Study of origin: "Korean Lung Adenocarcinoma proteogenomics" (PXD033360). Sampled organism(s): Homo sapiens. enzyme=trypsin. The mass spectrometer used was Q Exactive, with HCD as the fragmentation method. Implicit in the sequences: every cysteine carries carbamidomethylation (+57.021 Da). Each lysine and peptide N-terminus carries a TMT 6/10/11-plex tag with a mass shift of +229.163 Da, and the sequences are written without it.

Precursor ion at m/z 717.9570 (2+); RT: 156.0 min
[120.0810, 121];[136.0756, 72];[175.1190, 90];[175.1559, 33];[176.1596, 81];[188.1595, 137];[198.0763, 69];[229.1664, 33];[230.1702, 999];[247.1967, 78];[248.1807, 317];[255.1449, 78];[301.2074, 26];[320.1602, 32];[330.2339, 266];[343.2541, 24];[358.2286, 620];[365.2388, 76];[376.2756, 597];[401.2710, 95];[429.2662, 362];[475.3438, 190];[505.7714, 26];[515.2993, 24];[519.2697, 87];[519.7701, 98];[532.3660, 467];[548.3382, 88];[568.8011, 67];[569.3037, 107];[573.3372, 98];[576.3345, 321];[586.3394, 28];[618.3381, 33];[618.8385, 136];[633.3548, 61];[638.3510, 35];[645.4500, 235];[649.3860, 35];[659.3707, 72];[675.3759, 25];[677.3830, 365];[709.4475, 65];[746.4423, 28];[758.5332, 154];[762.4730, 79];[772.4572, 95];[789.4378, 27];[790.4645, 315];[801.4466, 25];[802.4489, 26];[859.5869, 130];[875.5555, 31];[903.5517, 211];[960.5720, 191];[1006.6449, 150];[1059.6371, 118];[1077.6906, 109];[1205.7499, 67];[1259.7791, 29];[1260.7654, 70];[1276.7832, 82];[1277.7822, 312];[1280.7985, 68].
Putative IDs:
- QAFTLLGVK (firm, 99%)
Modified residues: only the fixed ones | Calculated monoisotopic mass: 1433.9012 Da | Precursor mass error: -1.2 ppm | Share of listed intensity explained: 71% | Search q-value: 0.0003 | Protein match: Unconventional myosin-Vb (MYO5B, Q9ULV0) | Location: 310-318 | Taxon: Homo sapiens | Neutral mass: 1433.899 Da
Identified fragments:
[120.0810, 121] imm F;[136.0756, 72] ?;[175.1190, 90] ?;[175.1559, 33] ?;[176.1596, 81] ?;[188.1595, 137] ?;[198.0763, 69] ?;[229.1664, 33] ?;[230.1702, 999] cleaved tag;[247.1967, 78] ?;[248.1807, 317] ?;[255.1449, 78] ?;[301.2074, 26] ?;[320.1602, 32] internal-AFT;[330.2339, 266] a1;[343.2541, 24] ?;[358.2286, 620] b1;[365.2388, 76] ?;[376.2756, 597] y1;[401.2710, 95] a2;[429.2662, 362] b2;[475.3438, 190] y2;[505.7714, 26] ?;[515.2993, 24] ?;[519.2697, 87] ?;[519.7701, 98] ?;[532.3660, 467] y3;[548.3382, 88] a3;[568.8011, 67] ?;[569.3037, 107] ?;[573.3372, 98] ?;[576.3345, 321] b3;[586.3394, 28] ?;[618.3381, 33] ?;[618.8385, 136] ?;[633.3548, 61] ?;[638.3510, 35] ?;[645.4500, 235] y4;[649.3860, 35] a4;[659.3707, 72] b4-H2O;[675.3759, 25] ?;[677.3830, 365] b4;[709.4475, 65] parent-NH3(2+);[746.4423, 28] ?;[758.5332, 154] y5;[762.4730, 79] a5;[772.4572, 95] b5-H2O;[789.4378, 27] ?;[790.4645, 315] b5;[801.4466, 25] ?;[802.4489, 26] ?;[859.5869, 130] y6;[875.5555, 31] a6;[903.5517, 211] b6;[960.5720, 191] b7;[1006.6449, 150] y7;[1059.6371, 118] b8;[1077.6906, 109] y8;[1205.7499, 67] ?;[1259.7791, 29] ?;[1260.7654, 70] ?;[1276.7832, 82] ?;[1277.7822, 312] ?;[1280.7985, 68] ?.